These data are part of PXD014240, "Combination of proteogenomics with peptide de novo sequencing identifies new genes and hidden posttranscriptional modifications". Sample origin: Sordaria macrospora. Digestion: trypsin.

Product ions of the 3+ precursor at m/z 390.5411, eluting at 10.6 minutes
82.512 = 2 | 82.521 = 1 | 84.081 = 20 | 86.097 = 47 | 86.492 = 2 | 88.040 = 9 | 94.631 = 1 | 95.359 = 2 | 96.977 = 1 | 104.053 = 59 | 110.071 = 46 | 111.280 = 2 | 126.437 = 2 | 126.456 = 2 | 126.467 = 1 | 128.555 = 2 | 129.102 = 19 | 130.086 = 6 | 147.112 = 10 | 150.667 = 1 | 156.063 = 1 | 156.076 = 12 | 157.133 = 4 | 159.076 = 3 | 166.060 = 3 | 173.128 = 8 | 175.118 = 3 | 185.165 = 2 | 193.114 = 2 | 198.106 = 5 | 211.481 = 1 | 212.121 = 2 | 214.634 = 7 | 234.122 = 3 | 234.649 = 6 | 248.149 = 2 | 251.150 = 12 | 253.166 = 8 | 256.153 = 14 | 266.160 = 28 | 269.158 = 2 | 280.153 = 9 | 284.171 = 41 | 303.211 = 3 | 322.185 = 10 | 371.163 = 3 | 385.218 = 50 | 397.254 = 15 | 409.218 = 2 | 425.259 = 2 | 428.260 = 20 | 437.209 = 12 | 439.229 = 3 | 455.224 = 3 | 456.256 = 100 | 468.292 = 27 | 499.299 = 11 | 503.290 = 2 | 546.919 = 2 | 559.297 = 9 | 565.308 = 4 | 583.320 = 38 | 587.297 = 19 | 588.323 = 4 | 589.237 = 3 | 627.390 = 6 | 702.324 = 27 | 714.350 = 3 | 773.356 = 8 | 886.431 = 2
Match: IRDAMDAIHK, probability 99%
Modifications: none | Theoretical neutral mass: 1168.6023 Da | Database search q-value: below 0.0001 | Residues the ladder does not order: I1-D3
Fragment matches: imm K-NH3 = 84.08; imm L/I = 86.10; imm D = 88.04; imm M = 104.05; imm H = 110.07; y1-H2O = 129.10; y1-NH3 = 130.09; y1 = 147.11; b3(2+) = 193.11; y4(2+) = 234.65; internal IH = 251.15; b2-NH3 = 253.17; y2-H2O = 266.16; y2 = 284.17; internal AIH = 322.19; b3 = 385.22; y3 = 397.25; a4 = 428.26; b4-NH3 = 439.23; b4 = 456.26; y4 = 468.29; a5 = 559.30; y5-H2O = 565.31; y5 = 583.32; b5 = 587.30; b6 = 702.32; y6 = 714.35; b7 = 773.36; b8 = 886.43